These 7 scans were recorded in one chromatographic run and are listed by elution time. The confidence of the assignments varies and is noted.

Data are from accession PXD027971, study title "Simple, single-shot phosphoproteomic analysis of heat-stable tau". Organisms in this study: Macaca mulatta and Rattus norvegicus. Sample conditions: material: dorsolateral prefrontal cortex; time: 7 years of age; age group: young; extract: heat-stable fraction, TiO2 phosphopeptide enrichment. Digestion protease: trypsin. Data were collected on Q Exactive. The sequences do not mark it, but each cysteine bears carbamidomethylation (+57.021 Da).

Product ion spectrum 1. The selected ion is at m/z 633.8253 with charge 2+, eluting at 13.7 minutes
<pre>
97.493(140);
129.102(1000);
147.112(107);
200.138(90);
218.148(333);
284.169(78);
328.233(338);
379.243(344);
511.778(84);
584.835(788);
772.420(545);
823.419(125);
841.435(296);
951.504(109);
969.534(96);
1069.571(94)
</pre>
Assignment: none found

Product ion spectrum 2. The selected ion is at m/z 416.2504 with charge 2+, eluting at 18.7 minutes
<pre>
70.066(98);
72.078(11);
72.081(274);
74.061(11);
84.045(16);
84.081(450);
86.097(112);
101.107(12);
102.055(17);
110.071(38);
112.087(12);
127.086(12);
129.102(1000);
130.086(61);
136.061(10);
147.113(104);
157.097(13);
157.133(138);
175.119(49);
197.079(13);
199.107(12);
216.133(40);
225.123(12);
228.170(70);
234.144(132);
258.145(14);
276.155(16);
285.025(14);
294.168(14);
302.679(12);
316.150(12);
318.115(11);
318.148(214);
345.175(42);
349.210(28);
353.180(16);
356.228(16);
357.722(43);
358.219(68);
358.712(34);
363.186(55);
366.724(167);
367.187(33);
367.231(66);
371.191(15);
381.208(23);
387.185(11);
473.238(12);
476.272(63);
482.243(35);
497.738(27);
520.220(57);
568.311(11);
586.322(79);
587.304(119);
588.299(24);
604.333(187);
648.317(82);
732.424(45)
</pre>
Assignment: VKQIESK [0.90]
Fragment ions:
72.081  immonium V
84.045  immonium E-H2O
84.081  immonium K-NH3
86.097  immonium L/I
101.107  immonium K
102.055  immonium E
129.102  y1-H2O
130.086  y1-NH3
147.113  y1
216.133  y2-H2O
228.170  b2
234.144  y2
345.175  y3-H2O
353.180  QIE-H2O internal
356.228  b3
363.186  y3
371.191  QIE internal
476.272  y4
586.322  y5-H2O
587.304  y5-NH3
604.333  y5
732.424  y6

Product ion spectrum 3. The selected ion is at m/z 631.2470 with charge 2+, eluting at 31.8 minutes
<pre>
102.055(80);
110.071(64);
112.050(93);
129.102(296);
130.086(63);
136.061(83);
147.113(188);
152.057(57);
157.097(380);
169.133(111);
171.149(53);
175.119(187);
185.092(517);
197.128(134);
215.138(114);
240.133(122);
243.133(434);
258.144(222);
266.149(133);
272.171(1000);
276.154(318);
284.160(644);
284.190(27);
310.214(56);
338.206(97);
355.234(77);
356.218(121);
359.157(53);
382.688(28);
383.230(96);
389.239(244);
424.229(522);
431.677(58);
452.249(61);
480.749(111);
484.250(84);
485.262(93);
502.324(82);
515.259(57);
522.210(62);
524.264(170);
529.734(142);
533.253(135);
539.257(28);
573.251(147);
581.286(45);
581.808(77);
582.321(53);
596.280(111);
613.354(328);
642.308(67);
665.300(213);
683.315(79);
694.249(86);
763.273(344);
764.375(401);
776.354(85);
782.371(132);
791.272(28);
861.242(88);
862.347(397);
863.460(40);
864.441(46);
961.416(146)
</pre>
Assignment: SPVVSGDT[+79.9663]S[+79.9663]PR [0.85]; alternatively SPVVS[+79.9663]GDTS[+79.9663]PR [0.10]
The doubt is over which residue is modified.
Fragment ions for the leading candidate:
157.097  a2
175.119  y1
185.092  b2
266.149  b3-H2O
272.171  y2
284.160  b3
355.234  a4
359.157  VSGD internal
383.230  b4
452.249  b5-H2O
522.210  y4-H3PO4
642.308  b7
694.249  y6-H3PO4

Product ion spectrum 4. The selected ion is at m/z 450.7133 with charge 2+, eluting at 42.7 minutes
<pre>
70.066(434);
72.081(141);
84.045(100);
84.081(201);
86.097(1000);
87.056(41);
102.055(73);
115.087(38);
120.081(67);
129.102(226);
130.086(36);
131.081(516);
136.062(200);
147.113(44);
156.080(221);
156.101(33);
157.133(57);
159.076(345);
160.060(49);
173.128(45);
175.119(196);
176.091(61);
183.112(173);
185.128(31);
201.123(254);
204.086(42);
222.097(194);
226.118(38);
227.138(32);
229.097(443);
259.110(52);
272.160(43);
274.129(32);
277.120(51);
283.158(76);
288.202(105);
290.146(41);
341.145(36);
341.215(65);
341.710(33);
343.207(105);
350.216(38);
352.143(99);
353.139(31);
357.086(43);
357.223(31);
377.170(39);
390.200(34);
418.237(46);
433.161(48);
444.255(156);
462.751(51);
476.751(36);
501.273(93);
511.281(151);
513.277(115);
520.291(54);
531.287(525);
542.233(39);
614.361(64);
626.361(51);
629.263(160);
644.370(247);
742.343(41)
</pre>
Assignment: SALSSS[+79.9663]LR [0.45]; alternatively SALSS[+79.9663]SLR [0.30]
The doubt is over which residue is modified.
Fragment ions for the leading candidate:
86.097  immonium L/I
131.081  a2
157.133  AL-CO internal
159.076  b2
173.128  LS-CO internal
175.119  y1
183.112  LS-H2O internal
185.128  AL internal
201.123  LS internal
272.160  b3
288.202  y2
357.223  y3-H3PO4
444.255  y4-H3PO4
531.287  y5-H3PO4
542.233  y4
629.263  y5
644.370  y6-H3PO4
742.343  y6

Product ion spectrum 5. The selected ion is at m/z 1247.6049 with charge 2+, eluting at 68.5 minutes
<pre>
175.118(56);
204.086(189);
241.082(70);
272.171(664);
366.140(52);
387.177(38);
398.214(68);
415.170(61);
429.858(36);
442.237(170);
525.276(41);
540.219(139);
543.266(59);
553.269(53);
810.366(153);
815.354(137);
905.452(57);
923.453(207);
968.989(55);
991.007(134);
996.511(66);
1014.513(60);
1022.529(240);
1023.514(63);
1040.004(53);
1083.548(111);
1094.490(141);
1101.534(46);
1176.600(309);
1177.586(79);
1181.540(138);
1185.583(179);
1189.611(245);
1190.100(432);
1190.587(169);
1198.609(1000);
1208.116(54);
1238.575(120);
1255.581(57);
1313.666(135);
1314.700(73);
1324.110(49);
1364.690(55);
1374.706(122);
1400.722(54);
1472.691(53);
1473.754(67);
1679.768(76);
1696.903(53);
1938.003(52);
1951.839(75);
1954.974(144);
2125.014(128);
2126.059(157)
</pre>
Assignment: AKTDHGAEIVYKSPVVSGDTS[+79.9663]PR [0.98]
Fragment ions:
175.118  y1
272.171  y2
442.237  y4-H3PO4
525.276  a5
540.219  y4
553.269  b5
810.366  b8
905.452  b9-H2O
923.453  b9
968.989  b19-H2O++
991.007  y19-H3PO4++
996.511  y10-H3PO4
1022.529  b10
1040.004  y19++
1083.548  y11-H3PO4
1094.490  y10
1181.540  y11
1185.583  b11
1198.609  prec-H3PO4++
1238.575  prec-H2O++
1313.666  b12
1374.706  y13-H3PO4
1400.722  b13
1472.691  y13
1473.754  y14-H3PO4
1954.974  b19
2125.014  b21-H3PO4

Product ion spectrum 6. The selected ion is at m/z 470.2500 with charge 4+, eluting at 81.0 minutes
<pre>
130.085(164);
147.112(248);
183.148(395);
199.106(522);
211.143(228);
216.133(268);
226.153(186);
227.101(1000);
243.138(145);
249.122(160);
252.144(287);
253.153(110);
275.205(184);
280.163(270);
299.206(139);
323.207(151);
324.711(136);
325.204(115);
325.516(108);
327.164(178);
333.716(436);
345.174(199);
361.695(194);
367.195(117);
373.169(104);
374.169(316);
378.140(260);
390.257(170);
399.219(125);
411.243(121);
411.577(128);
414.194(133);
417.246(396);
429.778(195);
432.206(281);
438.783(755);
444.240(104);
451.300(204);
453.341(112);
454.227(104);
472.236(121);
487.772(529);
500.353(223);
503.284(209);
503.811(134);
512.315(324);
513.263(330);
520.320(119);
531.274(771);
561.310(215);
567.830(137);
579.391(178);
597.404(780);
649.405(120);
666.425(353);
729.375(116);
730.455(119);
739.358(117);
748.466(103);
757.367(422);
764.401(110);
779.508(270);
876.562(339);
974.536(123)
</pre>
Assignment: no peptide assigned

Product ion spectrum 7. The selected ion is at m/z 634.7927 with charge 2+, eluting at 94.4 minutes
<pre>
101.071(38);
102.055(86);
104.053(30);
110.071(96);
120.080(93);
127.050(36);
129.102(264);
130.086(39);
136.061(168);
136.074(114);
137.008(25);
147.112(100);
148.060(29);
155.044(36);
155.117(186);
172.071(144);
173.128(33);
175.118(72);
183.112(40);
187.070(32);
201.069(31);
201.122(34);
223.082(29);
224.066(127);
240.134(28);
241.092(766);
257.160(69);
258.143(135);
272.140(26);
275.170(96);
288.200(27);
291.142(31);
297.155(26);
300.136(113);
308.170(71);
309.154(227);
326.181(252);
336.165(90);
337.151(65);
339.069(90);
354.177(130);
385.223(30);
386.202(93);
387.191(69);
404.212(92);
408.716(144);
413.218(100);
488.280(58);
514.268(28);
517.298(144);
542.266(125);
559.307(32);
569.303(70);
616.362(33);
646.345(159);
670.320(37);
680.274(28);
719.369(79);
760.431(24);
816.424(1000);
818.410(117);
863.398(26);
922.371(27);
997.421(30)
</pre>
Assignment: no reliable match